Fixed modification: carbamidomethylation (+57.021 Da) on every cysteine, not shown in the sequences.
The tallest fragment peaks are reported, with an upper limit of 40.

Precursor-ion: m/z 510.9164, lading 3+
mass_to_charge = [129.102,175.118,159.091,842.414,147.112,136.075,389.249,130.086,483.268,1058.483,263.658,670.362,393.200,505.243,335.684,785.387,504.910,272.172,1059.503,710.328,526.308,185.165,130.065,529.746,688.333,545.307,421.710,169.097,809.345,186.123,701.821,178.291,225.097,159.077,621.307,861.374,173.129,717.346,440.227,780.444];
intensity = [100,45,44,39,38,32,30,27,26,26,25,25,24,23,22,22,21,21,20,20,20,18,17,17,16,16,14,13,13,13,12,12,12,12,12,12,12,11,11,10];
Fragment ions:
| m/z | ion |
|---|---|
| 175.12 | y1 |
| 389.25 | y3 |
| 526.31 | y4 |
| 263.66 | y4++ |
| 670.36 | y6 |
| 335.68 | y6++ |
| 785.39 | y7 |
| 393.20 | y7++ |
| 842.41 | y8 |
| 421.71 | y8++ |
| 1058.48 | y10 |
| 529.75 | y10++ |
| 701.82 | y13++ |
| 186.12 | b2 |
| 861.37 | b8 |
| 169.10 | b2-NH3 |
| 504.91 | precursor-H2O+++ |
| 505.24 | precursor-NH3+++ |
| 159.08 | int GT |
| 225.10 | int SH |
| 159.09 | W immonium |
Call: KGTWSEGN[+0.9840]GSHTIR 99%
Modified residues: deamidation on N8 | Formula: C64H99N21O23 | Theoretical neutral mass: 1529.7223 Da | Cleavages seen: 9 of 13 | Protein's organism: Zalophus californianus | Order not fixed by the main ion series: T3-W4, S5-E6, G9-S10, T12-I13

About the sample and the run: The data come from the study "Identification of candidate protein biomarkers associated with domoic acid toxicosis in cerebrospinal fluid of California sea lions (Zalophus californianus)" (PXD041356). The sample was sourced from Zalophus californianus. Recorded for this sample: material: cerebrospinal fluid; setting: stranded animals in rehabilitation, collected post-mortem. Protease for the digest: trypsin. Instrument for these spectra: Orbitrap Fusion Lumos.